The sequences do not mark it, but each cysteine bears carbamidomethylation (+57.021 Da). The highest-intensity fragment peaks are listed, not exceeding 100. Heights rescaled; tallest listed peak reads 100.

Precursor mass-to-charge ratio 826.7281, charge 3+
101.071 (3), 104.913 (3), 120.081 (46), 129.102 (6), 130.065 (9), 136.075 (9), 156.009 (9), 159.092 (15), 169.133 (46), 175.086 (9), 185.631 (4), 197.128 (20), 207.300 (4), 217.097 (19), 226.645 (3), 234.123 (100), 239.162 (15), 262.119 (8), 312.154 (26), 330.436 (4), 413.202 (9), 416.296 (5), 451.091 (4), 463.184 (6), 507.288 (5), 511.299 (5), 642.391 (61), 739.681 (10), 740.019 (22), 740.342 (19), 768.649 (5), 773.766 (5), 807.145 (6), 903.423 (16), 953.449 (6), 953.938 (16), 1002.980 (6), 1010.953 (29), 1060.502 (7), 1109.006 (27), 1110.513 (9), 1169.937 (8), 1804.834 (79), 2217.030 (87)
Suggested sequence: NFPVDTPDDYETQQWPERKL
Chance of being right: 90%
Close rivals: none found
Modifications: none
Chemical formula: C111H160N28O37
Mass error: +5.1 ppm
Share of listed intensity explained: 77%
Cleavages seen: 7 of 19
Neutral mass: 2477.162 Da
Peak annotations: 416.296 -> y3; 642.391 -> y5; 1804.834 -> y14; 953.449 -> y15^2+; 1010.953 -> y16^2+; 1060.502 -> y17^2+; 2217.030 -> y18; 1109.006 -> y18^2+; 739.681 -> y18^3+; 262.119 -> b2; 234.123 -> a2; 169.133 -> int. PV-CO; 197.128 -> int. PV; 312.154 -> int. PVD; 413.202 -> int. PVDT; 511.299 -> int. PERK; 101.071 -> Imm-Q; 120.081 -> Imm-F; 136.075 -> Imm-Y; 159.092 -> Imm-W; 740.019 -> y18^3+ 13C

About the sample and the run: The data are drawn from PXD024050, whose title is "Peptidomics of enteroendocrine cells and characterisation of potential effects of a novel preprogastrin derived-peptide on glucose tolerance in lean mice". The sample is from Mus musculus. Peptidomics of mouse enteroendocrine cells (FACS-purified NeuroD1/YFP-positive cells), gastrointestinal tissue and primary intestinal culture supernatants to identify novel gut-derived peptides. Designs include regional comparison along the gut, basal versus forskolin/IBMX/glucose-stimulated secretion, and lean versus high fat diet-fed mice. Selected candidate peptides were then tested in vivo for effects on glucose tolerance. The samples were not digested with a protease. MS used: Q Exactive.